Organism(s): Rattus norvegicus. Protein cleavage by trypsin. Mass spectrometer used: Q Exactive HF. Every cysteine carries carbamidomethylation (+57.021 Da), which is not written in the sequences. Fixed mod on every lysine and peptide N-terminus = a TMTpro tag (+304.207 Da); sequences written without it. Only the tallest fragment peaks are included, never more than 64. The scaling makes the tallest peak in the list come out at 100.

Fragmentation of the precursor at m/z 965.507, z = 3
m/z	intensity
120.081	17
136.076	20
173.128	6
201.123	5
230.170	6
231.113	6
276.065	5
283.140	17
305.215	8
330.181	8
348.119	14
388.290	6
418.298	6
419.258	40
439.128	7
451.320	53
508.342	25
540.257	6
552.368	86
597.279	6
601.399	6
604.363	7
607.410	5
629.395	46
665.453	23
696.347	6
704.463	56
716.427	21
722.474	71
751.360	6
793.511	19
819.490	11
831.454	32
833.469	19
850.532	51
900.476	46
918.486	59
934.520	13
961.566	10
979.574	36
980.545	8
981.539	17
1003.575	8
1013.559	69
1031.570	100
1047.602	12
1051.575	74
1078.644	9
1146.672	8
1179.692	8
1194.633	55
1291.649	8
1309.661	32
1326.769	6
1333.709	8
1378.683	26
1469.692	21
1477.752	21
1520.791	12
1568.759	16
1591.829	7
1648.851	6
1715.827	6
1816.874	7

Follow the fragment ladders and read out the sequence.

Converting the precursor at m/z 965.507 (3+) to neutral mass gives 2893.499 Da.

y ladder from the C-terminus, baseline water + proton = 19.018:
y1 451.320: +432.302 = K(+304.21)
y2 552.368: +101.048 = T
y3 665.453: +113.085 = L/I
y4 722.474: +57.021 = G
y5 793.511: +71.037 = A
y6 850.532: +57.021 = G
y7 979.574: +129.042 = E
y8 1078.644: +99.070 = V
y9 1179.692: +101.048 = T
y10 1326.769: +147.077 = F
Beyond the last y ion, up to the whole peptide (MH+): 1567.74 = a gap that this step does not resolve

Reading the b ions from the N-terminus, with a proton (1.007) as the start:
b1 419.258: +418.251 = N with the terminal +304.21
b3 629.395: +210.137 = a gap (could be L/I + P, in either order)
b4 716.427: +87.032 = S
b5 831.454: +115.027 = D
b6 918.486: +87.032 = S
b7 1031.570: +113.084 = L/I
b8 1194.633: +163.063 = Y
b9 1309.661: +115.028 = D
b10 1469.692: +160.031 = C(+57.02)
b11 1568.759: +99.067 = V
b12 1715.827: +147.068 = F
b13 1816.874: +101.047 = T

Combined: N(210.137 Da)SDSLYDCVFTVEGAGLTK. These steps give only the mass of each gap. Leu and Ile weigh the same, so both are written L.

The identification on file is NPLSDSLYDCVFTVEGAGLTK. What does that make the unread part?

PL weighs 210.137, for the gap of 210.137.
Peptide mass: 2893.503 Da (calculated).

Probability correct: 0.99
Peak identities:
451.320  y1
552.368  y2
665.453  y3
722.474  y4
793.511  y5
850.532  y6
979.574  y7
1078.644  y8
1179.692  y9
1326.769  y10
419.258  b1
629.395  b3
716.427  b4
831.454  b5
918.486  b6
1031.570  b7
1194.633  b8
1309.661  b9
1469.692  b10
1568.759  b11
1715.827  b12
1816.874  b13
704.463  y4-H2O
961.566  y7-H2O
900.476  b6-H2O
1013.559  b7-H2O
1291.649  b9-H2O
601.399  a3
1003.575  a7
173.128  internal LS-CO
201.123  internal LS
276.065  internal DC
439.128  internal YDC
120.081  immonium F
136.076  immonium Y
305.215  tag ion